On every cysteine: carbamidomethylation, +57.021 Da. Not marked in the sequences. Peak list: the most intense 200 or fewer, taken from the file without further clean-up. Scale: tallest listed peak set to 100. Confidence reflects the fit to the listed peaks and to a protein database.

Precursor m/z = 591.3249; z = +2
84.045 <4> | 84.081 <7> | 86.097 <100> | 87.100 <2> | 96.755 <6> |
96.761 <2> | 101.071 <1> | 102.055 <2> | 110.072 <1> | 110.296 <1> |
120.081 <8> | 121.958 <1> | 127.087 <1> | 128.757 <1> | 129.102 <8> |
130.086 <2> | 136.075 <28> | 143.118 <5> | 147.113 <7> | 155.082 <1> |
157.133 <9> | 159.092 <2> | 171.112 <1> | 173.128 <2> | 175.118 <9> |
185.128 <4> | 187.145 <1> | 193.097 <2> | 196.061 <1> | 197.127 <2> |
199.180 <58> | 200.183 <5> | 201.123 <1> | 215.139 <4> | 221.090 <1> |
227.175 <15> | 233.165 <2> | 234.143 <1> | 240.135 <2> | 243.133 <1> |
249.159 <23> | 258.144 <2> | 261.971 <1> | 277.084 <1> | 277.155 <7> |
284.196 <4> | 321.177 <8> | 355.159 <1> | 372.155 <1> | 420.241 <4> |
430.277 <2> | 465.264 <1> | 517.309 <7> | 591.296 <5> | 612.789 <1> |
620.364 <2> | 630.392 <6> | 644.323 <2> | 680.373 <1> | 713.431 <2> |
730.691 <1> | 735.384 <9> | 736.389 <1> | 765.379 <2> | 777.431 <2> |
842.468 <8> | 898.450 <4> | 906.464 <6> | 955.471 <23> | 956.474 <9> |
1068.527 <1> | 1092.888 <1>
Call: LLGYDSLVSSK [99%]
Calculated monoisotopic mass: 1180.6340 Da
Error: +1.1 ppm
Share of listed intensity explained: 67%
Bonds covered: 8 of 10
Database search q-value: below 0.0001
Measured neutral mass: 1180.635 Da
Annotation:
86.097  Imm-L/I
199.180  a2
136.075  Imm-Y
955.471  y9
227.175  b2
735.384  y7
956.474  y9 13C
321.177  y3
129.102  y1-H2O
147.113  y1
84.081  Imm-K-NH3
200.183  a2 13C
143.118  internal LG-CO
284.196  b3
420.241  y4
898.450  y8
173.128  internal SL-CO
87.100  Imm-L/I 13C
130.086  y1-NH3
620.364  y6
193.097  internal GY-CO
201.123  internal SL
234.143  y2
171.112  internal LG
736.389  y7 13C
221.090  internal GY
Looks chimeric with: YIEM[Oxidation]ISAAIR/2 at m/z 591.81, with y1 175.118, b2 277.155, y4 430.277, y5 517.309, y6 630.392, y7 777.431, y8 906.464

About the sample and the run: The origin of the sample is Trichoplax sp. H2. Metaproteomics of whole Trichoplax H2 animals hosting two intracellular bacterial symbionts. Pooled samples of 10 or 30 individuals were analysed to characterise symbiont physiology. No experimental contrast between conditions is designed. Sample conditions: material: whole animals. Digestion was done with trypsin. Recorded with HCD fragmentation (instrument: Q Exactive).